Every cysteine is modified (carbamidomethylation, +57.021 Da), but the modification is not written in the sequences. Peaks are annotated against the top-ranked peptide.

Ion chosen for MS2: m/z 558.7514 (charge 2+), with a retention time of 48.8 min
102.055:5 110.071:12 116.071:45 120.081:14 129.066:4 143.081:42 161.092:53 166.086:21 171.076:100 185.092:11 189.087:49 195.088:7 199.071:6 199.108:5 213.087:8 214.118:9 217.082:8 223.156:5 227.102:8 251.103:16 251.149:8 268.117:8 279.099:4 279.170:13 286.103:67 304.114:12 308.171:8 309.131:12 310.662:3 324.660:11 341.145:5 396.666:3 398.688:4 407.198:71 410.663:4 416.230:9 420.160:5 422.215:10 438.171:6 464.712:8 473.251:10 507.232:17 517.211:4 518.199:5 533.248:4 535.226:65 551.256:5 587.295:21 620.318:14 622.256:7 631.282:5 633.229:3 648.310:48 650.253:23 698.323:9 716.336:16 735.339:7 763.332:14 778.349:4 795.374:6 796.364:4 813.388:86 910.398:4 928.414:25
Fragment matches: 166.086 y1, 279.170 y2, 416.230 y3, 473.251 y4, 587.295 y5, 716.336 y6, 813.388 y7, 407.198 y7++, 928.414 y8, 464.712 y8++, 189.087 b2, 304.114 b3, 698.323 y6-H2O, 795.374 y7-H2O, 796.364 y7-NH3, 398.688 y7-NH3++, 910.398 y8-H2O, 171.076 b2-H2O, 286.103 b3-H2O, 410.663 b8-H2O++, 161.092 a2, 185.092 int(DP-CO), 195.088 int(GH), 199.071 int(TD-H2O), 199.108 int(PE-CO), 213.087 int(DP), 217.082 int(TD), 223.156 int(HI-CO), 227.102 int(PE), 251.149 int(HI), 308.171 int(GHI), 309.131 int(NGH), 341.145 int(PEN), 422.215 int(NGHI), 438.171 int(ENGH), 535.226 int(PENGH), 648.310 int(PENGHI), 102.055 imm. E, 110.071 imm. H, 120.081 imm. F
Potential peptides:
1. STDPENGHIF - high, 99%
Modified residues: none
Precursor mass error: -0.1 ppm
Share of listed intensity explained: 76%
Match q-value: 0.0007
Source protein: Glutathione S-transferase 3, mitochondrial (MGST3, O14880)
Residues: 45-54
Taxon: Homo sapiens
Residues the ladder does not order: S1-T2

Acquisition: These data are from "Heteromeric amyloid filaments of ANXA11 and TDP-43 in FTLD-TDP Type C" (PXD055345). The sample was obtained from Homo sapiens. Conditions of this sample: material: prefrontal cortex, sarkosyl-insoluble filament extract; clinical group: FTLD-TDP type C; extract: sarkosyl-insoluble, chymotrypsin digest; fraction: 1. The enzyme used for digestion was chymotrypsin. Acquisition details: instrument Q Exactive Plus, fragmentation HCD.